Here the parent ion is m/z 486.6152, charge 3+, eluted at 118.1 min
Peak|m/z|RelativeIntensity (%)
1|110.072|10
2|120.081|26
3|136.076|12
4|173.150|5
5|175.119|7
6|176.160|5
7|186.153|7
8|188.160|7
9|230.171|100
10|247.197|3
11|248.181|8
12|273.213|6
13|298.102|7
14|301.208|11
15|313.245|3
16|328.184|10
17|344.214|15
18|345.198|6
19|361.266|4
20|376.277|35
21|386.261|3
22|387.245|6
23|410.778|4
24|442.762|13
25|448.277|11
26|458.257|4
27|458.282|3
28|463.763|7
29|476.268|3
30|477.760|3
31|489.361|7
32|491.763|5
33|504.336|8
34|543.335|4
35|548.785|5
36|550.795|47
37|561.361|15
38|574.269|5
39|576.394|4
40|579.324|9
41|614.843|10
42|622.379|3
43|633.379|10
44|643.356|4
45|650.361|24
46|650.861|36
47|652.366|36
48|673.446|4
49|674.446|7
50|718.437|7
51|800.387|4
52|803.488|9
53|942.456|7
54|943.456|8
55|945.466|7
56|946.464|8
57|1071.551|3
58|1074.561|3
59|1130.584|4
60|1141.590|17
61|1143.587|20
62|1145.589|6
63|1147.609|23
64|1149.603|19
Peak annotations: 376.28 [y1 +K[+229.1629]]; 489.36 [y2 +L]; 576.39 [y3 +S]; 579.32 [y8^2]; 301.21 [b1 +[+229.1629]-A]; 448.28 [b2 +F]; 273.21 [a1]; 120.08 [imm(F)]; 230.17 [cleaved tag]
Peptide: [+229.1629]-AFTFEGSLK[+229.1629]
Chance of being right: 90%
Matched intensity: 29%
Backbone bonds with an ion: 5 of 8
Species: Saccharomyces cerevisiae
Order not shown by the fragments: T3-G6

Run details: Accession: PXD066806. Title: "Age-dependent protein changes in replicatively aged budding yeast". The sample analysed here came from Saccharomyces cerevisiae. The proteins were cleaved with trypsin. Instrument | Q Exactive.